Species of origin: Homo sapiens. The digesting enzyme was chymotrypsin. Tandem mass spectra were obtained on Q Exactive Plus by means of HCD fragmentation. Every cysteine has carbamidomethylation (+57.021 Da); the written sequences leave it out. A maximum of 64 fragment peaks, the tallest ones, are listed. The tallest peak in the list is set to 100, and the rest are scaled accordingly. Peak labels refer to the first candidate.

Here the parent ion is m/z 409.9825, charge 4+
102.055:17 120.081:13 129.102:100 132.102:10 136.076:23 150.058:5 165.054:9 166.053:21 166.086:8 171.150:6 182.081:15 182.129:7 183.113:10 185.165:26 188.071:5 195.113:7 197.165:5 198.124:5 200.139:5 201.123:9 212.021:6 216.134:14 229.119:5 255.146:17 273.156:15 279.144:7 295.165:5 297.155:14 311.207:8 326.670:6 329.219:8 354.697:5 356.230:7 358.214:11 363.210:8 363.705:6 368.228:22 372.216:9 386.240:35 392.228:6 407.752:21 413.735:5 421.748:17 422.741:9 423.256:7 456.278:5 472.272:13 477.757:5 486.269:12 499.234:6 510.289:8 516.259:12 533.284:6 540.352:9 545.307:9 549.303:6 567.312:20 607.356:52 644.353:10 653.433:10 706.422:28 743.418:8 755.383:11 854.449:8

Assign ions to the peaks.
182.081 y1+ +Y, 295.165 y2+ +I, 423.256 y3+ +K, 510.289 y4+ +S, 567.312 y5+ +G, 356.230 b3+ +KNI, 516.259 b4+ +C, 644.353 b5+ +K, 743.418 b6+ +V, 372.216 b6++, 421.748 b7++ +V, 486.269 b8++ +E, 549.303 y5-H2O+, 499.234 b4-NH3+, 363.210 b6-H2O++, 363.705 b6-NH3++, 477.757 b8-NH3++, 255.146 int GSK-H2O, 273.156 int GSK, 311.207 int SKI-H2O, 329.219 int SKI, 386.240 int GSKI, 456.278 int KVVE, 102.055 imm E, 136.076 imm Y

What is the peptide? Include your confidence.
KNICKVVEVGSKIY, probability 99%

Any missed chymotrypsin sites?
Zero missed sites.

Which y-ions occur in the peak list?
y1, y2, y3, y4 and y5.